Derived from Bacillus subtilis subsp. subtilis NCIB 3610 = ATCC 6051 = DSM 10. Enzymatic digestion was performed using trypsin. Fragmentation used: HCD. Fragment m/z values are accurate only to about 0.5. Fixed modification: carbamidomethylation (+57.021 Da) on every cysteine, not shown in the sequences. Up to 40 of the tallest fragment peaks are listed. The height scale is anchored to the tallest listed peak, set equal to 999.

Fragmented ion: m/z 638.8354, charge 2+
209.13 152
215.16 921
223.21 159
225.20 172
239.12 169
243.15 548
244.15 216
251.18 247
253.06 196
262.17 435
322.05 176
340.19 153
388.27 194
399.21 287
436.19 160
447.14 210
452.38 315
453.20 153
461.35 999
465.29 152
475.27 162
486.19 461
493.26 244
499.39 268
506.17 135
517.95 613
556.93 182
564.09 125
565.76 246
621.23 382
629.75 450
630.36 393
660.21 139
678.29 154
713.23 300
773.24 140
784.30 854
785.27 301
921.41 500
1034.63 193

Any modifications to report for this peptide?
No, none.

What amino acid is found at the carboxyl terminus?
Lysine, K.

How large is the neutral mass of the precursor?
(m/z − 1.00728) × 2 = 1275.656 Da.

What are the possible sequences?
EILHANISHDK
Match probability: 99%

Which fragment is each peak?
262.17  y2 +DK
399.21  y3 +H
486.19  y4 +S
713.23  y6 +NI
784.30  y7 +A
921.41  y8 +H
461.35  y8++
1034.63  y9 +L
517.95  y9++
243.15  b2 +EI
493.26  b4 +LH
678.29  b6 +AN
225.20  b2-H2O
475.27  b4-H2O
215.16  a2
465.29  a4
629.75  precursor-H2O++
785.27  y7 iso1

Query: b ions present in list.
b2, b4 and b6.

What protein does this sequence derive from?
Transcription-repair-coupling factor (mfd, P37474), residues 261 to 271.

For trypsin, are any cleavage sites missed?
It has none.